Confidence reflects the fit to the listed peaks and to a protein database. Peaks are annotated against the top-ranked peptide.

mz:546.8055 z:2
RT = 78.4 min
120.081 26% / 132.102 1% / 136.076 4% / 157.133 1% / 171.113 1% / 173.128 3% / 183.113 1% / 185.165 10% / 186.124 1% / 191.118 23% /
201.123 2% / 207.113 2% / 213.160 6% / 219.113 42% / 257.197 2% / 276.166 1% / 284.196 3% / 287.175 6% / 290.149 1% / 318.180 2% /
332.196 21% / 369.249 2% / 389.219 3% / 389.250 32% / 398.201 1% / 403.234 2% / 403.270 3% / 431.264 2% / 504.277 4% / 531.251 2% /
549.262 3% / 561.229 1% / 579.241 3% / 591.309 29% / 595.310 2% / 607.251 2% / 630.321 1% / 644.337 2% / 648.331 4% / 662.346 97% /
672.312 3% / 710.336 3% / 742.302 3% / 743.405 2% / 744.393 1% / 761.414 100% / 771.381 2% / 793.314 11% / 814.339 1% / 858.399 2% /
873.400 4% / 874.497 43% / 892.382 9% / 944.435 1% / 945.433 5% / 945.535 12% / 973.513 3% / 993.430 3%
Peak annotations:
y1	132.102
y3	389.250
y4	504.277
y5	591.309
y6	662.346
y7	761.414
y8	874.497
y9	945.535
b2	219.113
b3	332.196
b4	431.264
y6-H2O	644.337
y7-H2O	743.405
y7-NH3	744.393
a2	191.118
a4	403.270
internal-VA	171.113
internal-IV-CO	185.165
internal-IV	213.160
internal-AIV	284.196
F immonium	120.081
Proposed sequence: FAIVASDTRL (confidence 0.99)
Mods: none
Chemical formula: C49H81N13O15
Theoretical neutral mass: 1091.5975 Da
Mass error: -1.0 ppm
Intensity explained: 82%
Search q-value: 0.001
Protein match: Proteasome subunit beta type-1 (PSMB1, P20618)
Taxon: Homo sapiens
Precursor neutral mass: 1091.596 Da

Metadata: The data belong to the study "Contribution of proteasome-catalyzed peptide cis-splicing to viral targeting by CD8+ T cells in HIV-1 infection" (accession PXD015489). Sample source (organism): Homo sapiens. Experimental condition: strain: CD4.221 HLA-C*03:03 transfectant; material: B cell line cells; treatment: HIV-1 NL4-3 infection; extract: HLA class I-bound peptides (W6/32 immunoprecipitation). No protease step here; the peptides were measured undigested. Data acquired on Orbitrap Fusion Lumos.